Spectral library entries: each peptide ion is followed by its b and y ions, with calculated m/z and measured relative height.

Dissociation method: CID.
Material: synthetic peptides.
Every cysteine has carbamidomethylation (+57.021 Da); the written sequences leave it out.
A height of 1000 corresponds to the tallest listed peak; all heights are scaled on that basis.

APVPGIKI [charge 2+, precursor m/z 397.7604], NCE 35
723.476	20 [y7]
663.419	70 [b7]
626.424	200 [y6]
535.324	80 [b6]
527.355	1000 [y5]
430.302	30 [y4]
365.218	10 [b4]
362.242	340 [y7²⁺]
332.213	20 [b7²⁺]
313.715	180 [y6²⁺]
268.166	430 [b3]
264.181	60 [y5²⁺]
260.197	60 [y2]
169.097	250 [b2]
132.102	20 [y1]

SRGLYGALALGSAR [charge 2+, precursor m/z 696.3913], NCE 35
1217.664	220 [b13]
1148.642	870 [y12]
1146.627	100 [b12]
1091.621	120 [y11]
1059.595	160 [b11]
1002.573	320 [b10]
978.537	660 [y10]
889.489	440 [b9]
818.452	260 [b8]
815.473	930 [y9]
758.452	210 [y8]
705.368	120 [b7]
687.415	1000 [y7]
652.875	80 [y13²⁺]
634.331	60 [b6]
609.336	10 [b13²⁺]
577.309	80 [b5]
574.331	330 [y6]
573.817	20 [b12²⁺]
530.301	30 [b11²⁺]
503.294	180 [y5]
501.790	20 [b10²⁺]
489.772	10 [y10²⁺]
445.248	40 [b9²⁺]
414.246	50 [b4]
409.730	30 [b8²⁺]
390.210	190 [y4]
379.730	20 [y8²⁺]
353.188	10 [b7²⁺]
333.188	30 [y3]
301.162	40 [b3]
246.156	20 [y2]
244.140	120 [b2]

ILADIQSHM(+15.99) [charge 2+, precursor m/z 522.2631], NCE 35
930.435	40 [y8]
878.473	40 [b8]
817.351	1000 [y7]
746.314	180 [y6]
654.382	60 [b6]
631.287	110 [y5]
465.721	80 [y8²⁺]
413.239	120 [b4]
409.179	50 [y7²⁺]
390.144	120 [y3]
303.112	40 [y2]
298.213	60 [b3]
227.175	320 [b2]
166.053	20 [y1]

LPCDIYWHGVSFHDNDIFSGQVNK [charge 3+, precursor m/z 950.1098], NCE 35
1763.835	38 [y16]
1607.745	154 [y14]
1520.713	115 [y13]
1475.678	192 [b12]
1373.644	231 [y12]
1351.608	423 [b23²⁺]
1328.609	115 [b11]
1319.593	923 [y22²⁺]
1294.587	577 [b22²⁺]
1245.053	385 [b21²⁺]
1241.577	423 [b10]
1239.577	962 [y21²⁺]
1236.585	692 [y11]
1182.064	769 [y20²⁺]
1181.023	115 [b20²⁺]
1152.513	154 [b19²⁺]
1142.509	154 [b9]
1125.522	846 [y19²⁺]
1121.559	615 [y10]
1108.997	269 [b18²⁺]
1085.487	500 [b8]
1043.990	962 [y18²⁺]
1035.462	577 [b17²⁺]
1007.516	231 [y9]
978.920	692 [b16²⁺]
921.407	692 [b15²⁺]
892.489	885 [y8]
882.421	1000 [y16²⁺]
864.385	923 [b14²⁺]
853.910	115 [y15²⁺]
806.872	538 [b13²⁺]
804.376	538 [y14²⁺]
779.405	538 [y7]
762.349	308 [b6]
760.860	192 [y13²⁺]
738.342	77 [b12²⁺]
687.326	269 [y12²⁺]
664.808	77 [b11²⁺]
632.336	346 [y6]
618.796	115 [y11²⁺]
599.286	231 [b5]
571.758	192 [b9²⁺]
561.283	115 [y10²⁺]
545.304	154 [y5]
543.247	154 [b8²⁺]
488.283	115 [y4]
486.202	385 [b4]
390.206	38 [y7²⁺]
360.224	77 [y3]

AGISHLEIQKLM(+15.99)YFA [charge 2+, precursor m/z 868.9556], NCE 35
1337.725	140 [b12]
1271.670	140 [y10]
1190.689	170 [b11]
1158.586	310 [y9]
1077.605	170 [b10]
1029.544	190 [y8]
949.510	720 [b9]
916.460	160 [y7]
833.437	260 [y14²⁺]
824.432	1000 [b14²⁺]
821.452	660 [b8]
804.926	110 [y13²⁺]
788.401	370 [y6]
750.898	580 [b13²⁺]
748.384	80 [y12²⁺]
708.367	510 [b7]
704.868	200 [y11²⁺]
669.366	360 [b12²⁺]
660.306	120 [y5]
636.339	40 [y10²⁺]
595.848	100 [b11²⁺]
579.797	70 [y9²⁺]
579.325	240 [b6]
547.222	50 [y4]
539.306	30 [b10²⁺]
515.276	10 [y8²⁺]
466.241	100 [b5]
458.733	10 [y7²⁺]
411.229	10 [b8²⁺]
400.187	30 [y3]
354.687	10 [b7²⁺]
329.182	10 [b4]

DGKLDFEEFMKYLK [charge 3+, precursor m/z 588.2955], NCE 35
1212.524	43 [b10]
1087.549	14 [y8]
1081.484	29 [b9]
958.507	100 [y7]
934.415	129 [b8]
829.464	200 [y6]
824.426	14 [y13²⁺]
808.887	143 [b13²⁺]
805.373	143 [b7]
795.915	86 [y12²⁺]
752.345	100 [b12²⁺]
731.868	1000 [y11²⁺]
682.396	200 [y5]
676.330	157 [b6]
675.326	371 [y10²⁺]
617.812	214 [y9²⁺]
551.355	157 [y4]
544.278	114 [y8²⁺]
529.262	157 [b5]
479.757	157 [y7²⁺]
467.711	14 [b8²⁺]
423.260	114 [y3]
415.236	243 [y6²⁺]
414.235	86 [b4]
341.701	29 [y5²⁺]
301.151	29 [b3]
265.134	14 [b5²⁺]
260.197	29 [y2]

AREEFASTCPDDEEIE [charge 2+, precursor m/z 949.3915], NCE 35
1637.638	130 [b14]
1508.596	90 [b13]
1412.552	50 [y12]
1379.553	100 [b12]
1265.484	180 [y11]
1264.526	90 [b11]
1194.447	270 [y10]
1149.499	20 [b10]
1107.415	120 [y9]
1052.447	1000 [b9]
1006.367	420 [y8]
913.873	20 [y15²⁺]
892.416	500 [b8]
875.865	950 [b15²⁺]
846.336	990 [y7]
819.323	530 [b14²⁺]
791.368	210 [b7]
754.802	60 [b13²⁺]
749.284	20 [y6]
704.336	540 [b6]
690.280	20 [b12²⁺]
634.257	90 [y5]
633.299	170 [b5]
519.230	40 [y4]
486.231	70 [b4]
390.187	40 [y3]
357.188	20 [b3]

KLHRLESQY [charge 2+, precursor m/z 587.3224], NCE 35
1045.542	200 [y8]
992.564	20 [b8]
932.458	360 [y7]
864.505	70 [b7]
795.400	140 [y6]
777.473	340 [b6]
648.430	70 [b5]
639.298	20 [y5]
535.346	130 [b4]
526.214	40 [y4]
523.275	260 [y8²⁺]
496.785	1000 [b8²⁺]
466.733	320 [y7²⁺]
432.756	90 [b7²⁺]
398.203	30 [y6²⁺]
397.172	80 [y3]
389.240	60 [b6²⁺]
379.245	60 [b3]
310.140	30 [y2]
242.186	60 [b2]
182.081	20 [y1]

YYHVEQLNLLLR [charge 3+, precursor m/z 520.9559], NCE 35
1160.573	20 [b9]
1047.489	120 [b8]
933.446	110 [b7]
820.362	230 [b6]
741.498	70 [y6]
699.399	20 [y11²⁺]
693.874	80 [b11²⁺]
692.304	90 [b5]
637.332	270 [b10²⁺]
628.414	850 [y5]
617.867	40 [y10²⁺]
580.790	620 [b9²⁺]
563.261	110 [b4]
549.338	30 [y9²⁺]
524.248	40 [b8²⁺]
514.371	880 [y4]
499.803	100 [y8²⁺]
467.227	430 [b7²⁺]
464.193	60 [b3]
435.282	50 [y7²⁺]
410.685	150 [b6²⁺]
401.287	1000 [y3]
371.253	50 [y6²⁺]
346.656	30 [b5²⁺]
327.134	10 [b2]
314.711	80 [y5²⁺]
288.203	350 [y2]
257.689	60 [y4²⁺]
201.147	20 [y3²⁺]
175.119	60 [y1]

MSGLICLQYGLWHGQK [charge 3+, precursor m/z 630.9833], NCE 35
988.500	20 [y8]
903.443	10 [b8]
880.451	1000 [y15²⁺]
872.919	30 [b15²⁺]
836.935	960 [y14²⁺]
825.437	30 [y7]
808.889	90 [b14²⁺]
780.379	10 [b13²⁺]
751.882	630 [y12²⁺]
695.340	340 [y11²⁺]
655.331	20 [y5]
615.325	100 [y10²⁺]
558.783	30 [y9²⁺]
502.269	40 [b5]
494.754	20 [y8²⁺]
469.252	10 [y4]
389.185	50 [b4]
332.193	10 [y3]
276.101	30 [b3]
219.080	50 [b2]

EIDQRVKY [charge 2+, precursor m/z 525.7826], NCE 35
869.484	310 [b7]
808.431	1000 [y6]
741.389	738 [b6]
693.404	810 [y5]
642.321	190 [b5]
565.346	214 [y4]
461.261	595 [y7²⁺]
435.246	976 [b7²⁺]
409.245	143 [y3]
404.719	476 [y6²⁺]
371.198	310 [b6²⁺]
358.161	95 [b3]
347.206	833 [y5²⁺]
310.176	428 [y2]
243.134	167 [b2]
182.081	310 [y1]

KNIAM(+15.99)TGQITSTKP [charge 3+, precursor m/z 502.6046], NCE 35
1262.641	10 [b12]
973.514	10 [b9]
860.429	30 [b8]
774.436	20 [y7]
732.371	20 [b7]
695.872	1000 [b13²⁺]
689.356	30 [y13²⁺]
646.377	70 [y6]
632.334	40 [y12²⁺]
631.824	40 [b12²⁺]
581.300	20 [b11²⁺]
575.792	10 [y11²⁺]
574.302	20 [b5]
537.784	50 [b10²⁺]
533.293	140 [y5]
487.260	120 [b9²⁺]
466.756	30 [y9²⁺]
432.245	70 [y4]
430.718	70 [b8²⁺]
427.266	20 [b4]
387.721	20 [y7²⁺]
366.689	30 [b7²⁺]
356.229	20 [b3]
345.213	20 [y3]
338.178	10 [b6²⁺]
323.692	20 [y6²⁺]
267.150	10 [y5²⁺]
244.166	20 [y2]
173.110	10 [y3²⁺]

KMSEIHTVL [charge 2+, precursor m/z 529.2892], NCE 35
929.476	151 [y8]
926.476	20 [b8]
827.408	111 [b7]
798.436	283 [y7]
726.360	151 [b6]
589.301	91 [b5]
582.361	51 [y5]
476.217	51 [b4]
469.277	101 [y4]
465.242	20 [y8²⁺]
463.742	1000 [b8²⁺]
414.208	414 [b7²⁺]
399.721	20 [y7²⁺]
363.684	61 [b6²⁺]
332.218	20 [y3]
260.143	51 [b2]
231.170	51 [y2]

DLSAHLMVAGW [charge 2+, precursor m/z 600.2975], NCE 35
995.498	640 [b10]
971.477	150 [y9]
938.476	1000 [b9]
884.445	30 [y8]
867.439	980 [b8]
813.408	20 [y7]
768.371	440 [b7]
676.349	30 [y6]
637.330	40 [b6]
563.265	30 [y5]
542.784	10 [y10²⁺]
524.246	30 [b5]
498.253	30 [b10²⁺]
486.242	40 [y9²⁺]
469.742	20 [b9²⁺]
432.224	330 [y4]
333.156	370 [y3]
262.119	540 [y2]
229.118	30 [b2]
205.097	290 [y1]